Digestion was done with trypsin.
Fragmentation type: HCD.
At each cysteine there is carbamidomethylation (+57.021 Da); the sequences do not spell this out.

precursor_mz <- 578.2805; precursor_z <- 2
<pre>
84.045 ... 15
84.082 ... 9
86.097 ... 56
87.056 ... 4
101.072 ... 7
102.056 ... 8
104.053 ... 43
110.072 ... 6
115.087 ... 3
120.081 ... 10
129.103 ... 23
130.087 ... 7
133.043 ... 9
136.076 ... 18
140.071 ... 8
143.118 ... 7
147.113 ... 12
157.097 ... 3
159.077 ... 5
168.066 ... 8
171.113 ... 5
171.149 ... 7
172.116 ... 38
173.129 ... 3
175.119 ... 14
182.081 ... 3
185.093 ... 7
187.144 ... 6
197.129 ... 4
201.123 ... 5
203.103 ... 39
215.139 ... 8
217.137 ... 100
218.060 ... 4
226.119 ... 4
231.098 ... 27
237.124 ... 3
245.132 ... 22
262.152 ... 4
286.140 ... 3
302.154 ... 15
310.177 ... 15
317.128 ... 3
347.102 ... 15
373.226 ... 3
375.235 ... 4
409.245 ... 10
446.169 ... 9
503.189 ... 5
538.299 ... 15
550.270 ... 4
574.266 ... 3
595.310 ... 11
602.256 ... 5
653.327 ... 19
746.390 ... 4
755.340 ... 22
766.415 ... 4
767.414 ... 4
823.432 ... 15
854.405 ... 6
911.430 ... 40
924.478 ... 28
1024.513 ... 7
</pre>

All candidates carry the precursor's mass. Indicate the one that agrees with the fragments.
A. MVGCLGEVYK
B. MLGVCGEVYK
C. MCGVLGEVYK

B; MLGVCGEVYK. Number of matched b and y ions: 5 for A, 10 for B and 5 for C.

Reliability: 0.99
What each peak is:
m/z 147.113: y1+
m/z 310.177: y2+
m/z 409.245: y3+
m/z 595.310: y5+
m/z 755.340: y6+
m/z 854.405: y7+
m/z 911.430: y8+
m/z 1024.513: y9+
m/z 245.132: b2+
m/z 302.154: b3+
m/z 129.103: y1-H2O+
m/z 130.087: y1-NH3+
m/z 217.137: a2+
m/z 143.118: LG-CO internal
m/z 157.097: GV internal
m/z 171.113: LG internal
m/z 218.060: CG internal
m/z 286.140: GEV internal
m/z 317.128: GVC internal
m/z 347.102: CGE internal
m/z 446.169: VCGE internal
m/z 84.045: immonium E-H2O
m/z 84.082: immonium K-NH3
m/z 86.097: immonium L/I
m/z 102.056: immonium E
m/z 104.053: immonium M
m/z 133.043: immonium C(cam)
m/z 136.076: immonium Y